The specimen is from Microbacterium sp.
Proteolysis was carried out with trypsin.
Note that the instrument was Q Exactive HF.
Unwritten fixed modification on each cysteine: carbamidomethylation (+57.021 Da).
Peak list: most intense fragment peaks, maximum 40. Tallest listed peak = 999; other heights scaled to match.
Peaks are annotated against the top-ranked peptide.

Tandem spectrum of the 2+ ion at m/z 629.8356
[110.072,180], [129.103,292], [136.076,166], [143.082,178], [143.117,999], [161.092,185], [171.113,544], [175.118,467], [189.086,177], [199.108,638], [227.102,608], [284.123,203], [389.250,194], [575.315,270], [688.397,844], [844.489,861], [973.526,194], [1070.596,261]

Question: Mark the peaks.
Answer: 161.092 (a(2)) | 175.118 (y(1)) | 189.086 (b(2)) | 199.108 (internal PE-CO) | 227.102 (internal PE) | 284.123 (internal PEG) | 389.250 (y(3)) | 575.315 (y(5)) | 688.397 (y(6)) | 844.489 (y(8)) | 973.526 (y(9))

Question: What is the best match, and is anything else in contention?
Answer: TSPEGVLADLTR (confidence 99%)

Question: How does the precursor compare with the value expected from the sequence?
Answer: The theoretical value, m/z 629.8355, yields a relative error of +0.1 ppm.

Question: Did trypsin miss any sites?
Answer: None were missed.